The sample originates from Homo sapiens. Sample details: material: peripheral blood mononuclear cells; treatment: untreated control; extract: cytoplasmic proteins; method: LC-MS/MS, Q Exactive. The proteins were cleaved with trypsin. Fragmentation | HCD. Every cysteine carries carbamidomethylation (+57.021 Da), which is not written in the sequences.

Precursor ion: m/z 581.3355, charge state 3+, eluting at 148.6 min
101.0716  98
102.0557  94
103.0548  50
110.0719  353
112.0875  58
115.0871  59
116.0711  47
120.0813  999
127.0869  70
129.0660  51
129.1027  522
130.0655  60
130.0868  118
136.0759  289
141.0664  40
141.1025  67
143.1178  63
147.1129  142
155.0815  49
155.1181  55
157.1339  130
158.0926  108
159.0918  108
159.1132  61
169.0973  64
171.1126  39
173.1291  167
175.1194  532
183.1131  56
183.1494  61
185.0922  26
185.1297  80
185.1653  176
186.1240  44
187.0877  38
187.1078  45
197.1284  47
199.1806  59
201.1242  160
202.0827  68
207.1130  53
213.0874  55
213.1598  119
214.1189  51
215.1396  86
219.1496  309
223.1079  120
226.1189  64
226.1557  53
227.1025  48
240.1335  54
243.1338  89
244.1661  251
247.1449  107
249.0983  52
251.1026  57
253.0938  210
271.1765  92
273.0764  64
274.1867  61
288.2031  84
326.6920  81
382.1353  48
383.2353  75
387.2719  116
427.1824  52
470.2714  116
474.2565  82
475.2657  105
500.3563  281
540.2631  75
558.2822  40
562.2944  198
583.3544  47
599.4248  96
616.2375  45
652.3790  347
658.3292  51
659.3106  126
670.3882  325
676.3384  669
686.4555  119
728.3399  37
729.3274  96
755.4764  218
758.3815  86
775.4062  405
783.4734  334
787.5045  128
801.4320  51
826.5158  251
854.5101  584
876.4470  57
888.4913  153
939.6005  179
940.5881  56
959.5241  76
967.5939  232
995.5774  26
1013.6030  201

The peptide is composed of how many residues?
16 residues long.

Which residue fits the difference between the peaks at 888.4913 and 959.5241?
A difference of 71.0328 is observed; it matches alanine (A), residue mass 71.0371.

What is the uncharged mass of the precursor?
Take the m/z, subtract 1.00728, multiply what remains by 3, and you get 1740.985 Da.

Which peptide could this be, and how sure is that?
RALELSLALVNSSNVR [near certain]

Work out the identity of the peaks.
102.0557 → imm(E)
112.0875 → imm(R-NH3)
158.0926 → y1-NH3
175.1194 → y1
274.1867 → y2
326.6920 → b6-H2O^2
383.2353 → b7-H2O^2
470.2714 → b4
475.2657 → y4
562.2944 → y5
583.3544 → b5
652.3790 → b6-H2O
658.3292 → y6-H2O
659.3106 → y6-NH3
670.3882 → b6
676.3384 → y6
755.4764 → a7
758.3815 → y7-NH3
775.4062 → y7
783.4734 → b7
826.5158 → a8
854.5101 → b8
888.4913 → y8
939.6005 → a9
959.5241 → y9
967.5939 → b9

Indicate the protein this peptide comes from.
AP-1 complex subunit gamma-like 2 (AP1G2, O75843), residues 365 to 380.

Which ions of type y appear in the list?
y1, y2, y4, y5, y6, y7, y8 and y9.

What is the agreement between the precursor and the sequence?
The calculated value is m/z 581.3355, and the resulting error is 0.0 ppm.